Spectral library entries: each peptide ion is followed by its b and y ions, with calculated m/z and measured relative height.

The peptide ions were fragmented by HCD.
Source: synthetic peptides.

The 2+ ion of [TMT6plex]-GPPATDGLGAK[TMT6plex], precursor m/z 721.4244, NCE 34
(287.192 589) "b1"
(376.276 390) "y1"
(384.244 170) "b2"
(447.313 140) "y2"
(504.334 340) "y3"
(529.806 100) "y9++"
(552.334 160) "b4"
(578.332 839) "y10++"
(617.418 60) "y4"
(653.382 70) "b5"
(674.440 999) "y5"
(768.409 779) "b6"
(789.467 110) "y6"
(825.430 100) "b7"
(890.514 130) "y7"
(938.514 90) "b8"
(961.552 70) "y8"
(995.536 60) "b9"
(1058.604 130) "y9"
(1066.573 60) "b10"
(1155.657 190) "y10"

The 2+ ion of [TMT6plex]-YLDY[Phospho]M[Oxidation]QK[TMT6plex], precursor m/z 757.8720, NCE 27
(376.276 370) "y1"
(393.234 739) "b1"
(504.334 110) "y2"
(506.318 410) "b2"
(561.759 40) "y6++"
(621.345 999) "b3"
(651.370 40) "y3"
(864.374 60) "b4"
(894.399 380) "y4"
(1009.426 150) "y5"
(1011.410 30) "b5"
(1122.510 190) "y6"
(1139.468 60) "b6"

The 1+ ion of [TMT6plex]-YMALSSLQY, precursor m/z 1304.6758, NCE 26
(310.140 20) "y2"
(393.234 100) "b1"
(524.274 190) "b2"
(595.311 350) "b3"
(708.395 619) "b4"
(710.372 10) "y6"
(795.427 490) "b5"
(882.459 490) "b6"
(912.450 30) "y8"
(995.543 659) "b7"
(1123.602 999) "b8"

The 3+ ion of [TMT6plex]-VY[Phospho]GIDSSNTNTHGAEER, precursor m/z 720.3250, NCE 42
(175.119 539) "y1"
(304.162 569) "y2"
(329.239 360) "b1"
(349.664 300) "y6++"
(433.204 70) "y3"
(504.241 120) "y4"
(507.734 40) "y9++"
(561.263 999) "y5"
(572.268 250) "b2"
(629.290 549) "b3"
(698.322 440) "y6"
(742.374 420) "b4"
(799.369 210) "y7"
(857.401 559) "b5"
(913.412 160) "y8"
(944.433 90) "b6"
(1014.460 130) "y9"
(1128.503 70) "y10"
(1145.508 60) "b8"

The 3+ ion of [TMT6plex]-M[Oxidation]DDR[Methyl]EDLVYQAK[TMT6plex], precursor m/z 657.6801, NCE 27
(288.189 30) "y3++"
(369.721 100) "y4++"
(376.276 160) "y1"
(447.313 300) "y2"
(453.713 30) "b5++"
(492.233 370) "b2"
(511.227 999) "b6++"
(567.769 140) "b7++"
(575.371 240) "y3"
(607.260 110) "b3"
(617.303 350) "b8++"
(682.890 320) "y9++"
(698.834 190) "b9++"
(738.435 290) "y4"
(740.404 849) "y10++"
(762.864 150) "b10++"
(798.382 50) "b11++"
(837.503 70) "y5"
(950.587 330) "y6"
(1233.598 50) "b8"

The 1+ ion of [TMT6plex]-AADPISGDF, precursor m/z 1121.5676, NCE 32
(301.207 90) "b1"
(372.244 100) "b2"
(487.271 999) "b3"
(584.324 70) "b4"
(635.304 60) "y6"
(697.408 110) "b5"
(784.440 60) "b6"
(841.462 20) "b7"
(956.489 130) "b8"

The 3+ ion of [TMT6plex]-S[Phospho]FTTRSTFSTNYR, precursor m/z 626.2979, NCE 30
(175.119 999) "y1"
(338.182 140) "y2"
(397.169 410) "b1"
(451.720 400) "b5++"
(452.225 330) "y3"
(495.236 50) "b6++"
(545.760 80) "b7++"
(553.273 280) "y4"
(566.281 280) "y9++"
(616.805 749) "y10++"
(619.294 110) "b8++"
(640.305 909) "y5"
(667.328 340) "y11++"
(740.863 669) "y12++"
(770.356 280) "b11++"
(787.373 599) "y6"
(851.887 70) "b12++"
(888.421 280) "y7"
(975.453 529) "y8"